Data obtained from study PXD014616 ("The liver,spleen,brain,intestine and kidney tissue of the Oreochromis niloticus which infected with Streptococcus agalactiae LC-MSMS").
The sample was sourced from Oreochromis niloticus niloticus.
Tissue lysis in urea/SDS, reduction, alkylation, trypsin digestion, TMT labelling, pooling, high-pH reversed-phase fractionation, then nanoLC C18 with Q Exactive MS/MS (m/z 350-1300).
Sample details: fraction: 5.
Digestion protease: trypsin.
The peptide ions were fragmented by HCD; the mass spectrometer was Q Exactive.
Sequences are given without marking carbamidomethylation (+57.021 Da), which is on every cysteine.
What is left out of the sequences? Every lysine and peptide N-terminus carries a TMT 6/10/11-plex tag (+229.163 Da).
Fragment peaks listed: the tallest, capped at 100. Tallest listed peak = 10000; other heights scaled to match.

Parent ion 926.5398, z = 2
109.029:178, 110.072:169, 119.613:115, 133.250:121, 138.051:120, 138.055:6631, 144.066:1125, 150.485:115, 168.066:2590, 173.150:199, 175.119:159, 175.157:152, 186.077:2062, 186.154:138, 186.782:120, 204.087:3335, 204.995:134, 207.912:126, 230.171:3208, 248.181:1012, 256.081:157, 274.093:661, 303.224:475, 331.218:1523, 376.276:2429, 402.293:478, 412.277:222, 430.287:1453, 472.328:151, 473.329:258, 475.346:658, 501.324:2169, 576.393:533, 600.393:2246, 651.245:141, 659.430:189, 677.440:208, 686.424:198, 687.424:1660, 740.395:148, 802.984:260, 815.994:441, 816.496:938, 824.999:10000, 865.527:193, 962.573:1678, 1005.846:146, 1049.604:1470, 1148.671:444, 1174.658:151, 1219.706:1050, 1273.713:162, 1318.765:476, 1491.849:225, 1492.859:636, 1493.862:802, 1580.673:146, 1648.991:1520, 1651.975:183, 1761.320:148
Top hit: TVAVSPSTTTVK, carrying O-linked sugar of composition HexNAc1 (+203.079 Da) at an undetermined site
Match confidence: fairly confident
Precursor neutral mass: 1851.065 Da
Peak annotations: y1 (376.276), y2 (475.346), y3 (576.393), y4 (677.440), y6 (865.527), y7 (962.573), y8 (1049.604), y9 (1148.671), y10 (1219.706), b1 (331.218), b2 (430.287), b3 (501.324), b4 (600.393), b5 (687.424), b10 (1174.658), b11 (1273.713), y4-H2O (659.430), b2-H2O (412.277), a1 (303.224), a2 (402.293), a3 (473.329), HexNAc fragment (138.055), HexNAc fragment (144.066), HexNAc-2H2O (168.066), HexNAc-H2O (186.077), HexNAc (204.087), Y0++ (824.999), Y0 (1648.991), whole tag (230.171)